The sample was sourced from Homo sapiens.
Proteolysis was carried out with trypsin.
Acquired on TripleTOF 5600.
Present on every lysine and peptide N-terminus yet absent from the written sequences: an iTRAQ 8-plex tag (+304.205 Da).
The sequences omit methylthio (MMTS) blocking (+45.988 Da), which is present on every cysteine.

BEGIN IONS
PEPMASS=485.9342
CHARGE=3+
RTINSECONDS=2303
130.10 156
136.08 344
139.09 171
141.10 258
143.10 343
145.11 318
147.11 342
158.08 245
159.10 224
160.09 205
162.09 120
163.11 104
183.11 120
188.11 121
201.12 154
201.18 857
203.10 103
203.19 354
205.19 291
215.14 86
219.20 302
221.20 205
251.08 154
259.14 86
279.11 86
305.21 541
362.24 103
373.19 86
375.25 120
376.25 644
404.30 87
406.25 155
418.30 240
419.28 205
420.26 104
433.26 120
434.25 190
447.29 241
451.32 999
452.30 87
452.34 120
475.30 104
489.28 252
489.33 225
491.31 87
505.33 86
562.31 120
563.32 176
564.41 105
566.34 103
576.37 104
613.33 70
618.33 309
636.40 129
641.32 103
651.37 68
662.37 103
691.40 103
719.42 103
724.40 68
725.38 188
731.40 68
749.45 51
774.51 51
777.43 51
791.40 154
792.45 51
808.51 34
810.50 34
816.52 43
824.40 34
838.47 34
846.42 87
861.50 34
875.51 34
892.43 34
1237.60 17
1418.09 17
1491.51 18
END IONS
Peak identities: 489.28 y(4), 618.33 y(5), 731.40 y(6), 846.42 y(7), 376.25 b(1), 447.29 b(2), 725.38 b(4), 838.47 b(5), 259.14 y(2)-NH3, 373.19 y(3)-NH3, 136.08 imm(Y), 305.21 tag ion
Match: AAYDIEVNTR
P(correct): 0.90
Next best: none
Molecular formula: C56[13C]7H102N17[15N]O21
Monoisotopic mass: 1454.7672 Da
Precursor mass error: +9.3 ppm
Intensity explained: 22%
Bonds covered: 6 of 9
From protein: Flotillin-1 (FLOT1, O75955)
Location: 221-230
Taxon: Homo sapiens